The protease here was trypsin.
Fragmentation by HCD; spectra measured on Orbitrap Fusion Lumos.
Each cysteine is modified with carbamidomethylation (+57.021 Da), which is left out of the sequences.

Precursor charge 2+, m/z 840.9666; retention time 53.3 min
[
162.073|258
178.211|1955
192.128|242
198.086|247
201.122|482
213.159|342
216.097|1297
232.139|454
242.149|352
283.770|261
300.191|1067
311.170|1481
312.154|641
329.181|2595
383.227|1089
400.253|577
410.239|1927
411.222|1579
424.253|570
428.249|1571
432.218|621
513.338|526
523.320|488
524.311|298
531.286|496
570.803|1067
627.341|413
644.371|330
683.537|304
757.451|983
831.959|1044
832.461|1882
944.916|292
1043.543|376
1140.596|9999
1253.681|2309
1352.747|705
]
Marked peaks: 198.086 [b2-H2O], 201.122 [int SL], 213.159 [int LV], 216.097 [b2], 232.139 [y2], 300.191 [int SLV], 311.170 [b3-H2O], 312.154 [b3-NH3], 329.181 [b3], 400.253 [a4], 410.239 [b4-H2O], 411.222 [b4-NH3], 424.253 [int VLPN], 428.249 [b4], 432.218 [y4], 523.320 [b5-H2O], 531.286 [y5], 570.803 [y11^2], 627.341 [y12^2], 644.371 [y6], 757.451 [y7], 831.959 [prec-H2O^2], 832.461 [prec-H2O^2+i], 1043.543 [y10], 1140.596 [y11], 1253.681 [y12], 1352.747 [y13]
Peptide: QSLVLPNGDILVAEGR (99%)
Modified residues: none | Precursor error: -1.2 ppm | Backbone bonds with an ion: 10 of 15 | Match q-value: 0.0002 | Measured neutral mass: 1679.919 Da | Order taken from the database: Q1-S2, N7-D9, A13-E14, G15-R16